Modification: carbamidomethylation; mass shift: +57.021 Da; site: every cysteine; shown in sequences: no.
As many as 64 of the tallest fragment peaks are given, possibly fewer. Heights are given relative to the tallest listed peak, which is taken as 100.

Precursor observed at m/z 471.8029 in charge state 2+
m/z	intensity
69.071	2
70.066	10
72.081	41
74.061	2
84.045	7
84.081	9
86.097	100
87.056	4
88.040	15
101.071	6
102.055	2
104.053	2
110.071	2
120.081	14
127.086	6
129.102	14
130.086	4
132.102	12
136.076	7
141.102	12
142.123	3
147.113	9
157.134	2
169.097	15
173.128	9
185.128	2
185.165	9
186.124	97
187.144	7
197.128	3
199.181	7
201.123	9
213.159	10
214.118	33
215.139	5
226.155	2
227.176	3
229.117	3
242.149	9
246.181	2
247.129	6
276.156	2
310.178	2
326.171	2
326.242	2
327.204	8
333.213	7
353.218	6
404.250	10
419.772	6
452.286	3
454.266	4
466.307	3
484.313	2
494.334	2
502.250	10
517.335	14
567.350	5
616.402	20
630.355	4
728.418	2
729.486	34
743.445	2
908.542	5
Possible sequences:
#1 NVLVIASVK [very strong, 99%]
Mods: none
Calculated mass: 941.5910 Da
Mass error: +0.3 ppm
Intensity explained: 65%
Cleavages seen: 7 of 8
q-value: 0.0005
Source protein: WD repeat-containing protein 54 beta-propeller domain-containing protein (NEMVEDRAFT_v1g166198, A7S438)
Location: 83-91
Order taken from the database: N1-V2
Peak labels: 147.113 is y_1 | 246.181 is y_2 | 333.213 is y_3 | 404.250 is y_4 | 517.335 is y_5 | 616.402 is y_6 | 729.486 is y_7 | 214.118 is b_2 | 327.204 is b_3 | 129.102 is y_1-18 | 130.086 is y_1-17 | 310.178 is b_3-17 | 87.056 is a_1 | 186.124 is a_2 | 157.134 is IA-28 internal | 185.128 is IA internal | 185.165 is VL-28 internal | 213.159 is VL internal | 326.242 is LVI internal | 72.081 is Imm-V | 84.081 is Imm-K-17 | 86.097 is Imm-L/I

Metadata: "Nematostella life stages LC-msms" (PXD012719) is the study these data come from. The specimen is from Nematostella vectensis. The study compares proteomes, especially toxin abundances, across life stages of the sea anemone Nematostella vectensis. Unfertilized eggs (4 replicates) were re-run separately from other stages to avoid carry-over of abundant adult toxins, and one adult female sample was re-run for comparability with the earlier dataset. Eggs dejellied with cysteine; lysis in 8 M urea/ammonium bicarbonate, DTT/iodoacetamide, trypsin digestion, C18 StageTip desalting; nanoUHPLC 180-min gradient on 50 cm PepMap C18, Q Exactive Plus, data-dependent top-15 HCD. Digestion enzyme: trypsin. Note that fragments of known charge are reported as if singly charged.